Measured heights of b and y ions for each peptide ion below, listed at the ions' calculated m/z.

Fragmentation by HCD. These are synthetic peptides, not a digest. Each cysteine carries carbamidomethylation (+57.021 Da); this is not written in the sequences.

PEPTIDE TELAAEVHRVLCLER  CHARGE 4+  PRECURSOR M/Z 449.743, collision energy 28
<peaks>
175.119/6.0 "y(1)"
231.098/27.7 "b(2)"
304.162/0.5 "y(2)"
344.182/1.5 "b(3)"
361.534/5.6 "y(8)(3+)"
394.557/6.6 "y(9)(3+)"
395.218/1.5 "y(6)(2+)"
417.246/2.2 "y(3)"
437.571/2.8 "y(10)(3+)"
461.250/22.5 "y(11)(3+)"
473.269/9.1 "y(7)(2+)"
484.930/26.1 "y(12)(3+)"
486.256/0.4 "b(5)"
522.624/20.8 "y(13)(3+)"
541.798/34.0 "y(8)(2+)"
577.276/5.2 "y(4)"
591.332/32.3 "y(9)(2+)"
655.854/43.2 "y(10)(2+)"
690.359/2.4 "b(12)(2+)"
690.360/2.4 "y(5)"
691.372/100.0 "y(11)(2+)"
726.891/88.4 "y(12)(2+)"
783.433/0.9 "y(13)(2+)"
789.429/2.4 "y(6)"
</peaks>

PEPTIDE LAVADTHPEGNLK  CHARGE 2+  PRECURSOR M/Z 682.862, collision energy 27
<peaks>
147.113/33.4 "y(1)"
185.128/51.2 "b(2)"
260.197/7.6 "y(2)"
284.197/30.5 "b(3)"
355.234/9.9 "b(4)"
431.261/10.4 "y(4)"
448.235/11.7 "y(8)(2+)"
470.261/14.8 "b(5)"
496.246/4.1 "b(10)(2+)"
505.749/8.6 "y(9)(2+)"
541.267/55.4 "y(10)(2+)"
560.304/5.7 "y(5)"
571.309/9.5 "b(6)"
590.801/100.0 "y(11)(2+)"
626.320/50.4 "y(12)(2+)"
657.357/91.6 "y(6)"
708.367/27.2 "b(7)"
794.416/25.9 "y(7)"
895.463/32.2 "y(8)"
934.463/11.3 "b(9)"
1010.490/31.5 "y(9)"
1081.527/40.7 "y(10)"
1105.527/9.4 "b(11)"
1180.596/16.4 "y(11)"
1218.611/12.3 "b(12)"
1251.633/6.2 "y(12)"
</peaks>

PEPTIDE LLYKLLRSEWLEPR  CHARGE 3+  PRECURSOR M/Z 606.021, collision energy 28
<peaks>
175.119/21.9 "y(1)"
227.175/20.7 "b(2)"
272.172/29.5 "y(2)"
401.214/4.0 "y(3)"
450.805/3.2 "b(7)(2+)"
514.298/3.4 "y(4)"
518.334/2.5 "b(4)"
536.780/4.6 "y(8)(2+)"
593.322/14.6 "y(9)(2+)"
649.864/36.6 "y(10)(2+)"
651.882/3.6 "b(10)(2+)"
700.378/4.9 "y(5)"
713.912/38.8 "y(11)(2+)"
772.945/13.4 "b(12)(2+)"
795.444/100.0 "y(12)(2+)"
851.986/12.1 "y(13)(2+)"
</peaks>

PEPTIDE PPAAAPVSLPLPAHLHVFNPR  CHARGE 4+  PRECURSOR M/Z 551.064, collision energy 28
<peaks>
266.150/3.5 "b(3)"
272.172/1.5 "y(2)"
337.187/12.6 "b(4)"
386.215/0.9 "y(3)"
396.553/3.4 "y(10)(3+)"
408.224/15.7 "b(5)"
434.247/0.6 "y(11)(3+)"
466.598/24.2 "y(12)(3+)"
504.293/2.2 "y(13)(3+)"
505.277/0.9 "b(6)"
510.280/3.0 "y(8)(2+)"
533.283/2.9 "y(4)"
545.799/0.9 "y(9)(2+)"
594.325/74.3 "y(10)(2+)"
604.345/9.4 "b(7)"
632.352/2.5 "y(5)"
650.867/7.4 "y(11)(2+)"
676.379/0.9 "b(20)(3+)"
691.377/28.2 "b(8)"
699.394/100.0 "y(12)(2+)"
755.936/4.1 "y(13)(2+)"
769.410/5.9 "y(6)"
799.452/7.0 "y(14)(2+)"
804.461/12.1 "b(9)"
882.494/2.3 "y(7)"
1019.553/1.1 "y(8)"
1187.643/2.2 "y(10)"
</peaks>